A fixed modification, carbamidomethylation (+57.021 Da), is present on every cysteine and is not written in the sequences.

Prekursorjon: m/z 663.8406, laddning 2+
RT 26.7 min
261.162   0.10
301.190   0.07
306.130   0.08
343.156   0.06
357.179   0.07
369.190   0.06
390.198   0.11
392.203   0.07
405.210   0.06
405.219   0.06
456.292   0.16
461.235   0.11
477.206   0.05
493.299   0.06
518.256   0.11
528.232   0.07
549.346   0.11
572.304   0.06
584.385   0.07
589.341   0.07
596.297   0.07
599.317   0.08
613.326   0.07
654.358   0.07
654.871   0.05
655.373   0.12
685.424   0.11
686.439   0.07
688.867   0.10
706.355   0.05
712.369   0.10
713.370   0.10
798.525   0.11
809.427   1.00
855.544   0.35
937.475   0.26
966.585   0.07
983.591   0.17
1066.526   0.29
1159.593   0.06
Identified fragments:
y6: 712.37
y7: 809.43
y7^2+: 405.22
y8: 937.48
y9: 1066.53
b2: 261.16
b3: 390.20
b4: 518.26
Suggested sequence: FLEQPEIHTGR
Assignment confidence: probable, 90%
PTMs: none | Chemical formula: C59H91N17O18 | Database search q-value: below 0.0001 | Taxon: Homo sapiens | Precursor neutral mass: 1325.667 Da

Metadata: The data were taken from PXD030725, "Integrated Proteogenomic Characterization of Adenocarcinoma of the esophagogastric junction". The sample is from Homo sapiens. The sample: material: esophagogastric junction tissue. Protein cleavage by trypsin. MS/MS acquired on autoflex.